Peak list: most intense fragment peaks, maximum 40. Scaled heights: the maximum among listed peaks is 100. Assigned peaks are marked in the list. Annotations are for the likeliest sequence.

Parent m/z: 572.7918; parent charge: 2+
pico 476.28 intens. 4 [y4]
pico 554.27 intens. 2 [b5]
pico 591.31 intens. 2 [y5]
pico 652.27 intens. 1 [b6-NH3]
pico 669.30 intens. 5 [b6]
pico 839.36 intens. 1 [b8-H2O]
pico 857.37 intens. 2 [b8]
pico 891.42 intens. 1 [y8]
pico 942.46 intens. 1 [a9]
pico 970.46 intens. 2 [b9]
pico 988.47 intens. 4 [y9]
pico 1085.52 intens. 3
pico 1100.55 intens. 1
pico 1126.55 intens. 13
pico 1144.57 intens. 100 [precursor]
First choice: RPNADDSTLR (very high)
Formula: C45H77N17O18; Error: +5.1 ppm; Measured neutral mass: 1143.569 Da; Cleavage: one end was not made by the enzyme; Order not fixed by the main ion series: N3-D5, S7-T8

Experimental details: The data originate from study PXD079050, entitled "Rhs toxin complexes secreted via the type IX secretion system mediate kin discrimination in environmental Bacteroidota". Taxonomy: Chryseobacterium nematophagum. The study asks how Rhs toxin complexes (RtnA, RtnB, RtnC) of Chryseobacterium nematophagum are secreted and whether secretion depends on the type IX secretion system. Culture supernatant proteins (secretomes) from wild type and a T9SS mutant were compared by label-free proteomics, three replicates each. Overnight culture supernatants were filtered and proteins precipitated with TCA, then digested with trypsin by FASP. Peptides were run by nanoLC on a C18 Aurora column coupled to a timsTOF HT in DDA-PASEF mode. Conditions of this sample: material: culture supernatant (secreted proteins); genotype: wild type; time: overnight culture; extract: TCA precipitation. The protease used was trypsin. Mass spectrometer: timsTOF HT.